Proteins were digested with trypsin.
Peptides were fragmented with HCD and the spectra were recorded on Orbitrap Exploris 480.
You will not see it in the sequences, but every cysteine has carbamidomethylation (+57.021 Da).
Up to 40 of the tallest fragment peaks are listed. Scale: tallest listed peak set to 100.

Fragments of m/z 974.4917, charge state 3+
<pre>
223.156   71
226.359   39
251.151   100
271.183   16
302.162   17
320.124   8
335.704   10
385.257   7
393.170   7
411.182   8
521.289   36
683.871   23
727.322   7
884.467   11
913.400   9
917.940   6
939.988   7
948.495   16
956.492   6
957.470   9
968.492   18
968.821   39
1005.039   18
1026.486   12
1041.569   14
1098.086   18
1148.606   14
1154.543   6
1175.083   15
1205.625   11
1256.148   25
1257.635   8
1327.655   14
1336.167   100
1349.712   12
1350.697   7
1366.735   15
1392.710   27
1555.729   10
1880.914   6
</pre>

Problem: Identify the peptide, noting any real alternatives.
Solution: HLCTNTWIQSTNVPIDIEEERPIR (99%)

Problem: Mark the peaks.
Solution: 385.26 [y3], 271.18 [y4²⁺], 335.70 [y5²⁺], 1041.57 [y8], 521.29 [y8²⁺], 1366.74 [y11], 683.87 [y11²⁺], 884.47 [y15²⁺], 948.50 [y16²⁺], 1005.04 [y17²⁺], 1098.09 [y18²⁺], 1148.61 [y19²⁺], 1205.63 [y20²⁺], 1256.15 [y21²⁺], 1336.17 [y22²⁺], 1392.71 [y23²⁺], 251.15 [b2], 411.18 [b3], 727.32 [b6], 913.40 [b7], 1026.49 [b8], 1154.54 [b9], 1555.73 [b13], 1880.91 [b16], 1349.71 [y11-NH3], 939.99 [y16-NH3²⁺], 1327.66 [y22-NH3²⁺], 393.17 [b3-H2O], 223.16 [a2], 968.49 [parent-H2O³⁺], 968.82 [parent-NH3³⁺]

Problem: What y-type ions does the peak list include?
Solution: y3, y4, y5, y8, y11, y15, y16, y17, y18, y19, y20, y21, y22 and y23.

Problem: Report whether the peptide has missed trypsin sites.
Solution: No missed sites.

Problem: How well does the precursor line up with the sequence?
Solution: By calculation the m/z is 974.4907, which means an error of +1.1 ppm.